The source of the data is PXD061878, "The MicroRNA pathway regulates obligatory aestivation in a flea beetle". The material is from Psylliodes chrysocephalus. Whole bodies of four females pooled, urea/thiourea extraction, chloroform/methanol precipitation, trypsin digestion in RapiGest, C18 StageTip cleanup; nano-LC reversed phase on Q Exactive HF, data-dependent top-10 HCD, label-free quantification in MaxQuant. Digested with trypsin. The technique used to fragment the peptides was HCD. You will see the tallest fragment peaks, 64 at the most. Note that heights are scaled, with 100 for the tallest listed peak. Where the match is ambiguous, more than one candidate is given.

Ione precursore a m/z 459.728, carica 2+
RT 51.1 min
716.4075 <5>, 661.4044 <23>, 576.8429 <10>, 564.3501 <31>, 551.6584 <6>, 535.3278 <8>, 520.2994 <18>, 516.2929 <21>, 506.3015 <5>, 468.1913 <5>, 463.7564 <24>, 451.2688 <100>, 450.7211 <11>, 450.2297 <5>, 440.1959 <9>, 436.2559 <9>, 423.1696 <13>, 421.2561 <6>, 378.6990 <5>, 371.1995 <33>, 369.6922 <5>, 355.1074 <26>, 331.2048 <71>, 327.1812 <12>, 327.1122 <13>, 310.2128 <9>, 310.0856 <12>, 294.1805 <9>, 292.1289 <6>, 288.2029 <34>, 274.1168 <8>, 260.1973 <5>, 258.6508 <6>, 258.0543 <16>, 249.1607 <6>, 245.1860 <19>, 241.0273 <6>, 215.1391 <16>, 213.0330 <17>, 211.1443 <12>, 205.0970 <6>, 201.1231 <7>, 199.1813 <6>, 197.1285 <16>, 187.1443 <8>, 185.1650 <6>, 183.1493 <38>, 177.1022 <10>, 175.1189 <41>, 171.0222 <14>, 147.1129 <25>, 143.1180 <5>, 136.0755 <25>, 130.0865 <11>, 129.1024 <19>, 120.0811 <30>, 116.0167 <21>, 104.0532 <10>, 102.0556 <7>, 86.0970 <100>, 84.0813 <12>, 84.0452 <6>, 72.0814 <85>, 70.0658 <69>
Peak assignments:
175.1189,y1+
288.2029,y2+
451.2688,y3+
564.3501,y4+
661.4044,y5+
331.2048,y5++
258.0543,b2+
355.1074,b3+
468.1913,b4+
371.1995,y6-NH3++
241.0273,b2-NH3+
327.1122,a3+
440.1959,a4+
450.7211,parent-H2O++
183.1493,internal-PI-CO
211.1443,internal-PI
70.0658,Imm-P
86.0970,Imm-L/I
136.0755,Imm-Y
Rank 1: C(+57.02)N(-17.03)PIYLR
Confidence in the match: highly likely
Alternatives: none close
PTMs: carbamidomethylation on C1 and ammonia loss on N2; Chemical formula: C41H63N11O11S; Explained intensity: 54%; Bond coverage: 5 of 6; Neutral mass: 917.441 Da; Order not shown by the fragments: C1-N2